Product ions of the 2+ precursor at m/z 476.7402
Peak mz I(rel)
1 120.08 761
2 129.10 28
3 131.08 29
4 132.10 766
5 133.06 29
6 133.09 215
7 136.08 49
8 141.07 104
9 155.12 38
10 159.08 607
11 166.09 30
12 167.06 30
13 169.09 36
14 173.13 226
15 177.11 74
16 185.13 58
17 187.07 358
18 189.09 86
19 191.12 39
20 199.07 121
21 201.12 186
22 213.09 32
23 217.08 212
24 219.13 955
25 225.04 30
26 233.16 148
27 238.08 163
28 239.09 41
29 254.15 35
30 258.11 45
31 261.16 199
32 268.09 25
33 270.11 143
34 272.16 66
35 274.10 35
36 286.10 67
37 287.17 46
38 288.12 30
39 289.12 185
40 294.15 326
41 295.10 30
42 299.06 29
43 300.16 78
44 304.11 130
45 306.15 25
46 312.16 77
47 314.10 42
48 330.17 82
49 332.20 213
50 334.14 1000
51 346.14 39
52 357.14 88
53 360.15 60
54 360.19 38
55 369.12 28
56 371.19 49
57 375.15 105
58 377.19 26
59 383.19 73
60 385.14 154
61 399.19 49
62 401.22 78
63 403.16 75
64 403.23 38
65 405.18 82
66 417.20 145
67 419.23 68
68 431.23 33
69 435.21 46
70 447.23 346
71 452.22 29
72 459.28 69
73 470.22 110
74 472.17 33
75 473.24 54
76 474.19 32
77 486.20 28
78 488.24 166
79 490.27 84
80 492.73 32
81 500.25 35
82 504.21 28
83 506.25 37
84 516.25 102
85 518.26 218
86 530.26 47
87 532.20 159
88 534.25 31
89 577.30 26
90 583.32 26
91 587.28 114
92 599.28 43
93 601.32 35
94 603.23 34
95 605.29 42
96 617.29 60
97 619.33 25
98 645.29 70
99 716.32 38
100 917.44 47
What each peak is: b(3) = 334.14, y(2) = 219.13, y(1) = 132.10, a(2) = 159.08, b(2) = 187.07, b(4) = 447.23, b(5) = 518.26, internal AFL = 332.20, internal SE = 217.08, internal FL = 261.16, y(2)-H2O = 201.12, y(5)-H2O = 488.24, internal FL-CO = 233.16, y(4)-H2O = 417.20, internal ASE-H2O = 270.11, internal SES = 304.11, internal SE-H2O = 199.07, b(6)-H2O = 587.28, internal ASES = 375.15, internal SE-CO = 189.09, a(5) = 490.27, y(3)-H2O = 330.17, a(4) = 419.23, internal SES-H2O = 286.10, internal LAS = 272.16, internal LA = 185.13, y(4) = 435.21, b(6) = 605.29, b(7)-H2O = 716.32, internal AFLA = 403.23, y(5) = 506.25, y(6)-H2O = 601.32, internal LAS-H2O = 254.15, b(5)-H2O = 500.25, internal ASE = 288.12, a(6) = 577.30, y(6) = 619.33, a(3) = 306.15
Leading candidate: DAFLASESL
Estimated confidence: 99%
Other candidates: none close
Modifications: none | Elemental formula: C42H65N9O16 | Calculated monoisotopic mass: 951.4549 Da | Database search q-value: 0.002 | From protein: Large ribosomal subunit protein uL1 (RPL10A, P62906) | Protein positions: 108-116 | Species: Homo sapiens

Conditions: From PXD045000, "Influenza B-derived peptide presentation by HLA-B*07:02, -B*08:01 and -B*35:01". The biological source of the sample is Homo sapiens. The sample: strain: C1R.B*35:01; material: B-lymphoblastoid cells; genotype: transfected with HLA-B*35:01; treatment: uninfected; extract: HLA class I peptides immunopurified with W6/32 antibody; fraction: pool 2. The experiment did not involve protease digestion of the sample. The spectra were recorded on Q Exactive.